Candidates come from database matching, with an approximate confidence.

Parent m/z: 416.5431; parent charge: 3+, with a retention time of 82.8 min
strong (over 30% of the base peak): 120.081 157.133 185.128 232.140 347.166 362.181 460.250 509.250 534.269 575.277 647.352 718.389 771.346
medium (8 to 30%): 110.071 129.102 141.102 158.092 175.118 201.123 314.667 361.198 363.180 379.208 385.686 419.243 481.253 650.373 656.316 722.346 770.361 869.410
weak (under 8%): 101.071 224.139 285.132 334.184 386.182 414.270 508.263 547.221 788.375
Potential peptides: {"QIHFFDIDGR": 0.99}
PTMs: none
Molecular formula: C57H82N16O16
Mass error: -1.6 ppm
Intensity explained: 66%
Cleavages seen: 7 of 9
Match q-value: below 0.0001
Observed mass: 1246.607 Da
Order taken from the database: Q1-H3
Peak annotations: {"y1": 175.118, "y2": 232.140, "y3": 347.166, "y4": 460.250, "y5": 575.277, "y6": 722.346, "y7": 869.410, "b3": 379.208, "b6": 788.375, "y1-NH3": 158.092, "b2-H2O": 224.139, "b3-H2O": 361.198, "b3-NH3": 362.181, "b4-H2O": 508.263, "b4-NH3": 509.250, "b5-NH3": 656.316, "b6-H2O": 770.361, "b6-NH3": 771.346, "b6-H2O²⁺": 385.686, "a1": 101.071, "internal HF": 285.132, "immonium H": 110.071, "immonium F": 120.081}

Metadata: A ground-truth metaproteomics dataset built to benchmark statistical methods for differential protein abundance. Six microbes were grown in biological quadruplicate under one or two conditions (temperature, light, medium, or closely related strains) and their peptides were mixed at defined ratios into three background matrices (mouse feces, sterile corn root, gnotobiotic mouse feces), giving 13 mixes of different complexity in quadruplicate; pure cultures were also measured. Proteolytic enzyme: trypsin. Instrument = Orbitrap Exploris 480; fragmentation = HCD.